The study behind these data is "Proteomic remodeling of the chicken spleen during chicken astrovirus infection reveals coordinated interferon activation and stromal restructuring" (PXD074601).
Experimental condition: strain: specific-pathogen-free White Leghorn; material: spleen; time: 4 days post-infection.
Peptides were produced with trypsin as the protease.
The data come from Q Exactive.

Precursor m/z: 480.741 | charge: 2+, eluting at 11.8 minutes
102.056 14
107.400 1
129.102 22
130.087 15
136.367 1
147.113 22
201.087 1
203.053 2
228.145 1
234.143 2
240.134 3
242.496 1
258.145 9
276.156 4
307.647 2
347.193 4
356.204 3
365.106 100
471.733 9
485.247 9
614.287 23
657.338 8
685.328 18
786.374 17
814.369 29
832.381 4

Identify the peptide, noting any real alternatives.
RAQEEAEK (prob. 0.99)

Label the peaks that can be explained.
m/z 147.113: y1
m/z 276.156: y2
m/z 347.193: y3
m/z 228.145: b2
m/z 356.204: b3
m/z 485.247: b4
m/z 614.287: b5
m/z 307.647: b5^2
m/z 685.328: b6
m/z 814.369: b7
m/z 129.102: y1-18
m/z 130.087: y1-17
m/z 258.145: y2-18
m/z 786.374: a7
m/z 471.733: p-18^2
m/z 201.087: int. EA
m/z 102.056: immonium E

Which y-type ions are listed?
y1, y2 and y3.

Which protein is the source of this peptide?
Moesin (MSN, A0A1D5NYK7), residues 381 to 388.